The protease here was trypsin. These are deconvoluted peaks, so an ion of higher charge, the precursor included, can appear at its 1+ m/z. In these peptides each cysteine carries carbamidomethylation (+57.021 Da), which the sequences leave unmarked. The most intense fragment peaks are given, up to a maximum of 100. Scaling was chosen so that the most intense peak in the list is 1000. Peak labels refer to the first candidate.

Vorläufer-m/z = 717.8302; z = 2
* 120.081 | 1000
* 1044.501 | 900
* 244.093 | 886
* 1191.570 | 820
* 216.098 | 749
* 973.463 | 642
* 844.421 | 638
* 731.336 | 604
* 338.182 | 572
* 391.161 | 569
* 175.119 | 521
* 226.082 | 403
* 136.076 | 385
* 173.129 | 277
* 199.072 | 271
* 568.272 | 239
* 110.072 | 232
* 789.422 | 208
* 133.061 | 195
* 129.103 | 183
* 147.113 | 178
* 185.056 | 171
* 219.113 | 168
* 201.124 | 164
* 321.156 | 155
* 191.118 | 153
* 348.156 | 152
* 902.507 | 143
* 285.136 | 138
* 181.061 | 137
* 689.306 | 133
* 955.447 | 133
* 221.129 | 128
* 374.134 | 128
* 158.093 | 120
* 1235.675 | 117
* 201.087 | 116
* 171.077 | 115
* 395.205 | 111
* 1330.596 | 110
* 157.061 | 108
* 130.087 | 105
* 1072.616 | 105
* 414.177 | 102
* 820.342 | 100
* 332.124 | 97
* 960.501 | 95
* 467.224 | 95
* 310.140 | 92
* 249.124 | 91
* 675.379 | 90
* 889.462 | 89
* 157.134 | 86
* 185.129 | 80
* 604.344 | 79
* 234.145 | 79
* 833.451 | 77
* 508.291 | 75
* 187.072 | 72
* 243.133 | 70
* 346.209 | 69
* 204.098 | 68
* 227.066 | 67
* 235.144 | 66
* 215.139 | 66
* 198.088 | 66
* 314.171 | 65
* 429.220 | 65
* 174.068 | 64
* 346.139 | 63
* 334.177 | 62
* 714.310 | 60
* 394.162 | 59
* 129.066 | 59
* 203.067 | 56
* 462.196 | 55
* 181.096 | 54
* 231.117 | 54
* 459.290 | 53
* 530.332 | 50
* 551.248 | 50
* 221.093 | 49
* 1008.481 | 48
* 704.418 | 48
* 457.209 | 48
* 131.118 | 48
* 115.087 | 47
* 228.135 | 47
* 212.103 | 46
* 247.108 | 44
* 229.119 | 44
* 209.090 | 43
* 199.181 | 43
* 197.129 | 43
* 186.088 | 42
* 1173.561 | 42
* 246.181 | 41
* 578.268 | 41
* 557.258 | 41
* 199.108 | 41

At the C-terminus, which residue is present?
Arginine, written R.

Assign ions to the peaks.
120.081 imm F | 136.076 imm Y | 158.093 y1-NH3 | 175.119 y1 | 191.118 internal-FA-CO | 201.087 internal-AE | 215.139 internal-EL-CO | 216.098 a2 | 219.113 internal-FA | 226.082 b2-H2O | 227.066 b2-NH3 | 243.133 internal-EL | 244.093 b2 | 314.171 internal-AEL | 321.156 y2-NH3 | 338.182 y2 | 348.156 internal-EFA | 374.134 b3-NH3 | 391.161 b3 | 394.162 internal-YTE | 462.196 b4 | 467.224 y3 | 551.248 y4-NH3 | 568.272 y4 | 714.310 y5-NH3 | 731.336 y5 | 844.421 y6 | 955.447 y7-H2O | 973.463 y7 | 1044.501 y8 | 1173.561 y9-H2O | 1191.570 y9

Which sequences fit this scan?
{"NEFAELYTEYR": "high, 99%"}

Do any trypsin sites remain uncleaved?
It has none.

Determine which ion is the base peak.
That peak, m/z 120.081, is imm F: the immonium ion of phenylalanine.

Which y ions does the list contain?
y1, y2, y3, y4, y5, y6, y7, y8 and y9.

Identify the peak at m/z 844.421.
Assignment for m/z 844.421: y6, i.e. the last 6 residues (LYTEYR), charge 1+.